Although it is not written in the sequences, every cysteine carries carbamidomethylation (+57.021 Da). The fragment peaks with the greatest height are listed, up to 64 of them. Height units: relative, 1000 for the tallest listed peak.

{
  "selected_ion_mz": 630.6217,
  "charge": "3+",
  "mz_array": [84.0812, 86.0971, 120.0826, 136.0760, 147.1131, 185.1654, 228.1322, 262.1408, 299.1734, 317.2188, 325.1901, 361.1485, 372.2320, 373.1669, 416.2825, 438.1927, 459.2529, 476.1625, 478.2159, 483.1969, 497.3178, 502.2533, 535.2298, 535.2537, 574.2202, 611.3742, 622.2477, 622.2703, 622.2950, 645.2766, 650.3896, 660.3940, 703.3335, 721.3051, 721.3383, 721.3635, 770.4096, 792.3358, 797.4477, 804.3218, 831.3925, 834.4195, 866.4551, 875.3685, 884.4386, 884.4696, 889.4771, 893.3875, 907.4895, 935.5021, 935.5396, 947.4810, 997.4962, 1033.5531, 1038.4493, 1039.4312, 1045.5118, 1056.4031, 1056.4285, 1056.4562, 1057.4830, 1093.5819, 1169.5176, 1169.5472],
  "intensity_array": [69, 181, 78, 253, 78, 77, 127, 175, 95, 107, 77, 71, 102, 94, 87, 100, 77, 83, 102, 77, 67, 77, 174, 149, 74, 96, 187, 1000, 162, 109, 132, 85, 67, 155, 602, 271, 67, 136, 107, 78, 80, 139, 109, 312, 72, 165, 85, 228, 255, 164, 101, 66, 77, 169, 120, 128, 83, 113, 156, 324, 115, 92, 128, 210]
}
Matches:
#1 ASFSHDFTYLVSGSEDK, 0.99
PTMs: none
Formula: C84H120N20O30
Explained intensity: 45%
Source protein: WD repeat-containing protein 44 (WDR44, Q5JSH3)
Protein's organism: Homo sapiens
Precursor neutral mass: 1888.843 Da
Stretches of unproven order: A1-F7, S14-E15
Peak labels: 622.2703 is y6 | 721.3383 is y7 | 875.3685 is b8-H2O | 136.0760 is imm Y | 893.3875 is b8 | 86.0971 is imm L/I | 262.1408 is y2 | 535.2298 is y5 | 1056.4285 is b9 | 834.4195 is y8 | 792.3358 is b7 | 1169.5176 is b10 | 1038.4493 is b9-H2O | 478.2159 is y4 | 438.1927 is b8-H2O²⁺ | 373.1669 is y3-H2O | 120.0826 is imm F | 147.1131 is y1 | 997.4962 is y9 | 84.0812 is imm K-NH3 | 703.3335 is y7-H2O

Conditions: The sample is from Homo sapiens. The peptides result from digestion with trypsin. Instrument = TripleTOF 5600.